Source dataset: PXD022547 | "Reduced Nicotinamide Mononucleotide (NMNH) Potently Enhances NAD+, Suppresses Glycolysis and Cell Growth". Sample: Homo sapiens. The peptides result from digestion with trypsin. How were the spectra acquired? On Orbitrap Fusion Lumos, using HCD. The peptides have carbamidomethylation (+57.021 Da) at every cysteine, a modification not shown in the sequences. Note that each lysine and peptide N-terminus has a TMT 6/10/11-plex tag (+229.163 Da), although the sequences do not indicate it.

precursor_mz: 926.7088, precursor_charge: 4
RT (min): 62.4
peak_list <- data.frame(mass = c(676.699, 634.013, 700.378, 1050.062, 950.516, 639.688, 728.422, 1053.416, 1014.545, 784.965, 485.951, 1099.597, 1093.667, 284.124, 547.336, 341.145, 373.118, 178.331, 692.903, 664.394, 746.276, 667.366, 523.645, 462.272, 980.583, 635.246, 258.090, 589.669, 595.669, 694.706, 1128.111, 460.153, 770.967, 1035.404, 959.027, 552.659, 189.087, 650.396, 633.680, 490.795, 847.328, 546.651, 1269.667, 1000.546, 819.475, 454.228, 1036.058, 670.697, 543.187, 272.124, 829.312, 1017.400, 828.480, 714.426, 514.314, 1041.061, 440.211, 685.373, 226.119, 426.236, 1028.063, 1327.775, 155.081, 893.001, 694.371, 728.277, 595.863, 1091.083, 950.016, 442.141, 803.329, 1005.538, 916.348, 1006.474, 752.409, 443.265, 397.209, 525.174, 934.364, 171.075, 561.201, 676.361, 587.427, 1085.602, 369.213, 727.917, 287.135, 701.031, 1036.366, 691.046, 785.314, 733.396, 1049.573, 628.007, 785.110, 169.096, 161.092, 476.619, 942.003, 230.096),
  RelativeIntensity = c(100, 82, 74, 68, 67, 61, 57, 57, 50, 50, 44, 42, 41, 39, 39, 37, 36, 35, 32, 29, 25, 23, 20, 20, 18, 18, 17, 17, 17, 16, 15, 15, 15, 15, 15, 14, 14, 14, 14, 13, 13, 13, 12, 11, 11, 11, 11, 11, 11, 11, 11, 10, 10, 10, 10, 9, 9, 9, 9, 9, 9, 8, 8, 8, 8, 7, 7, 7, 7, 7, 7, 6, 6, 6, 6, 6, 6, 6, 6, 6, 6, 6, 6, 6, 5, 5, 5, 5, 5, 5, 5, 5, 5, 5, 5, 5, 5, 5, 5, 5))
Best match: KYTELPHGAISEDQAVGPADIPCDSTGQTST
Assignment confidence: 99%
Modifications: only the fixed ones
Elemental formula: C152[13C]8H253N39[15N]2O57S
Bond coverage: 17 of 30
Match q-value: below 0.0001
Source protein: dCTP pyrophosphatase 1 (DCTPP1, Q9H773)
Taxon: Homo sapiens
Residues whose order the peaks leave open: Y2-E4, P18-D20, P22-T31
Marked peaks: y(10)+ 1053.416 | b(1)+ 587.427 | b(4)+ 980.583 | b(4)++ 490.795 | b(5)+ 1093.667 | b(5)++ 547.336 | b(6)++ 595.863 | b(7)+ 1327.775 | b(7)++ 664.394 | b(7)+++ 443.265 | b(8)++ 692.903 | b(8)+++ 462.272 | b(9)++ 728.422 | b(9)+++ 485.951 | b(10)++ 784.965 | b(10)+++ 523.645 | b(11)++ 828.480 | b(11)+++ 552.659 | b(12)++ 893.001 | b(12)+++ 595.669 | b(13)++ 950.516 | b(13)+++ 634.013 | b(14)++ 1014.545 | b(14)+++ 676.699 | b(15)++ 1050.062 | b(15)+++ 700.378 | b(16)++ 1099.597 | b(16)+++ 733.396 | b(17)++ 1128.111 | b(17)+++ 752.409 | b(20)++ 1269.667 | y(2)-H2O+ 189.087 | y(10)-H2O+ 1035.404 | b(11)-H2O++ 819.475 | b(13)-NH3++ 942.003 | b(14)-H2O++ 1005.538 | b(15)-H2O++ 1041.061 | b(16)-NH3++ 1091.083 | internal GP 155.081 | internal PA 169.096 | internal GPA 226.119 | internal PC-CO 230.096 | internal PC 258.090 | internal PAD 284.124 | internal TGQ 287.135 | internal GPAD 341.145 | internal PCD 373.118 | internal PADI 397.209 | internal PCDS 460.153 | internal PCDST 561.201